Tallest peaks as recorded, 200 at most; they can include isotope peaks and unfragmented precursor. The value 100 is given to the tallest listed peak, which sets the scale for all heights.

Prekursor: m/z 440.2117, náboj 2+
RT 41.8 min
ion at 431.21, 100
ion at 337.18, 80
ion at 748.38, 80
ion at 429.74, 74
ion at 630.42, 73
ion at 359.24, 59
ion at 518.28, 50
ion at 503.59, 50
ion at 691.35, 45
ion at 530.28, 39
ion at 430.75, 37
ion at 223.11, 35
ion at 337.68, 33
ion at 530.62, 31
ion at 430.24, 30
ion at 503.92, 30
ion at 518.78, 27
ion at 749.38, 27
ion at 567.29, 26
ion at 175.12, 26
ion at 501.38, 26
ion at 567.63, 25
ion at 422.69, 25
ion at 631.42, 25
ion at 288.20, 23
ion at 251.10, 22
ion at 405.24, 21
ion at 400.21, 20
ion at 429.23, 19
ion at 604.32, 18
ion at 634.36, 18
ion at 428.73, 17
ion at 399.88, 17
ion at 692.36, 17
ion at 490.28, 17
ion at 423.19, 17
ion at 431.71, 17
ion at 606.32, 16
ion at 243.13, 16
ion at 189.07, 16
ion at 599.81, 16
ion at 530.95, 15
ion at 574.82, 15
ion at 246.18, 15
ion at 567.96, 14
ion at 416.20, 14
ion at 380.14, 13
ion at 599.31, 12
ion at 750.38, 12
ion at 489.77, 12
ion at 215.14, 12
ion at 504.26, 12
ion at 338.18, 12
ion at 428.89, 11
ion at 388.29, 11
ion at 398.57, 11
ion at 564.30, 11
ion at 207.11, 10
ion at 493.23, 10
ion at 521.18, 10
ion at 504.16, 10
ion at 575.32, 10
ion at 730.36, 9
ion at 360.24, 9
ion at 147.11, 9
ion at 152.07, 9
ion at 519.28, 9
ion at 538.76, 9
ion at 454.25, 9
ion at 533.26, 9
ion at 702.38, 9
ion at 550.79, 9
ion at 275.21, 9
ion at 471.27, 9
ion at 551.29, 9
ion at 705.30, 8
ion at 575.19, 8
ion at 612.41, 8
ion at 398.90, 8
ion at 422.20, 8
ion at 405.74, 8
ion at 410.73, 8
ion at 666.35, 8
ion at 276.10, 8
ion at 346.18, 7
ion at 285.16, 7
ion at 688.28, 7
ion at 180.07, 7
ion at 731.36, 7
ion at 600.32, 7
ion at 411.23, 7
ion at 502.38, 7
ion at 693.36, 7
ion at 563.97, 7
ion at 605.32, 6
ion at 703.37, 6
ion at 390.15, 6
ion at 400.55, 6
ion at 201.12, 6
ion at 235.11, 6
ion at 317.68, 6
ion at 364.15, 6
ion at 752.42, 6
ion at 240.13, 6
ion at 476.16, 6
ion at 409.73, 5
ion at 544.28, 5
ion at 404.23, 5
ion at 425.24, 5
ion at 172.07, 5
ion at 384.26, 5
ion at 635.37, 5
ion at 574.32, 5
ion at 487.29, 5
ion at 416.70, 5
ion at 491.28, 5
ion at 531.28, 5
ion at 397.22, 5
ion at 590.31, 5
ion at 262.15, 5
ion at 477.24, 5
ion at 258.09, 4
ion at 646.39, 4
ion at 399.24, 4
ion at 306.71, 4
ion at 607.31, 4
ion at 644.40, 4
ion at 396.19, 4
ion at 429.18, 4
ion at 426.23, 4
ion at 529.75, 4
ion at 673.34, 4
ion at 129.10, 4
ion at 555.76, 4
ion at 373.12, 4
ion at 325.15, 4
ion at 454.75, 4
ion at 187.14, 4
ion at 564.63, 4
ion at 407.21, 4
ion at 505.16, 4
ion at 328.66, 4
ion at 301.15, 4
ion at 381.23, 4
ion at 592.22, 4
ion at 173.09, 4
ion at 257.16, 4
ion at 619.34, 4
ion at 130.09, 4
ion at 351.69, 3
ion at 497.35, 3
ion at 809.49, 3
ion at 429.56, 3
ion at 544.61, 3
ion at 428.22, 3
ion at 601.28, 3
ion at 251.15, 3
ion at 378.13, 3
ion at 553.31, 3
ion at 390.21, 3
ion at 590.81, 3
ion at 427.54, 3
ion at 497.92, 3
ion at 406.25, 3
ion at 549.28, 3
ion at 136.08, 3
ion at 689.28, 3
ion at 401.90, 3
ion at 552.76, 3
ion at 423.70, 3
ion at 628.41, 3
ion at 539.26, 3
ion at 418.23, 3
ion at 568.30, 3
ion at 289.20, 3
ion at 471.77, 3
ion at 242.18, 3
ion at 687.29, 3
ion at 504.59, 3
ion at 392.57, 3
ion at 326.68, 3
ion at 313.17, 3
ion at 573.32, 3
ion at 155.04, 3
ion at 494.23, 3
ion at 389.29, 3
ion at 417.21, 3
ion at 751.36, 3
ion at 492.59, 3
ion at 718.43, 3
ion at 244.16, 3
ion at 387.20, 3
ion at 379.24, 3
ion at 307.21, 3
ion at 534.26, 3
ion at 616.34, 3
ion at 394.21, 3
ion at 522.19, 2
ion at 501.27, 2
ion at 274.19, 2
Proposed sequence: MGSNMALR
Probability: 99%
Formula: C34H62N12O11S2 | Calculated monoisotopic mass: 878.4102 Da | Share of listed intensity explained: 31% | Bonds covered: 7 of 7 | Residues the ladder does not order: none
Ions assigned:
- y_1, 175.12
- b_2, 189.07
- b_3-H2O, 258.09
- b_3, 276.10
- y_2, 288.20
- y_2 M+1, 289.20
- y_6-H2O++, 337.18
- y_6-H2O++ M+1, 337.68
- y_6-H2O++ M+2, 338.18
- y_6++, 346.18
- y_3, 359.24
- y_3 M+1, 360.24
- b_4-NH3, 373.12
- b_4, 390.15
- parent-H2O++, 431.21
- parent-H2O++ M+1, 431.71
- y_4, 490.28
- y_4 M+1, 491.28
- b_5-NH3, 504.16
- b_5-NH3 M+1, 505.16
- b_5, 521.18
- b_5 M+1, 522.19
- b_6-NH3, 575.19
- b_6, 592.22
- y_5, 604.32
- y_6-H2O, 673.34
- b_7-H2O, 687.29
- b_7-NH3, 688.28
- b_7-NH3 M+1, 689.28
- y_6, 691.35
- y_6 M+1, 692.36
- y_6 M+2, 693.36
- b_7, 705.30
- y_7-H2O, 730.36
- y_7-H2O M+1, 731.36
- y_7, 748.38
- y_7 M+1, 749.38
- y_7 M+2, 750.38

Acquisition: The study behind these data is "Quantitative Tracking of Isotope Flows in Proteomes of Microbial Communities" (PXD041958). The sample: organism: acid mine drainage microbial community; material: biofilm; time: time point 0; setting: laboratory bioreactor, 40 °C, aerobic. Protease: trypsin. Fragmentation by CID; spectra measured on LTQ Orbitrap Velos.